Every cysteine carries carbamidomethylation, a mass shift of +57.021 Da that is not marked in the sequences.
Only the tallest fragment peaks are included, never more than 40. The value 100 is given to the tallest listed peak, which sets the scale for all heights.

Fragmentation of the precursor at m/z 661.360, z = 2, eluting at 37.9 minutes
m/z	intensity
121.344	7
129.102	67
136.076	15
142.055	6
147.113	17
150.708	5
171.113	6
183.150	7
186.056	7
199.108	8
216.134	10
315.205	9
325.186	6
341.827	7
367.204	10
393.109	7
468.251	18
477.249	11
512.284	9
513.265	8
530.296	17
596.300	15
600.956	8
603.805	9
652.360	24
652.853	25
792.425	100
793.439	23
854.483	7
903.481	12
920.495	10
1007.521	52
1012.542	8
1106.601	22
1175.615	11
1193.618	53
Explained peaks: 129.102 (y1-H2O+); 136.076 (imm Y); 147.113 (y1+); 199.108 (b2-NH3+); 216.134 (b2+); 315.205 (b3+); 367.204 (y3+); 468.251 (y4+); 512.284 (b5-H2O+); 513.265 (b5-NH3+); 530.296 (b5+); 596.300 (y5+); 652.360 (precursor-H2O++); 652.853 (precursor-NH3++); 792.425 (y7+); 854.483 (b8+); 920.495 (y8+); 1007.521 (y9+); 1012.542 (b10+); 1106.601 (y10+); 1175.615 (b11+); 1193.618 (y11+)
ID: KSVSQPVQTGYK (prob. 0.99)
Molecular formula: C58H96N16O19
Intensity explained: 81%
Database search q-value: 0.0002
Order not shown by the fragments: P6-V7

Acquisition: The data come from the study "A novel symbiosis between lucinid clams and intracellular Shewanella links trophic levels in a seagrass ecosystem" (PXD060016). Sample details: organism: Loripes orbiculatus with symbionts (Candidatus Thiodiazotropha taylori, Shewanella sp.); material: gill tissue; setting: intertidal seagrass sediment. Proteolytic enzyme: trypsin. Acquisition details: instrument Q Exactive HF, fragmentation HCD.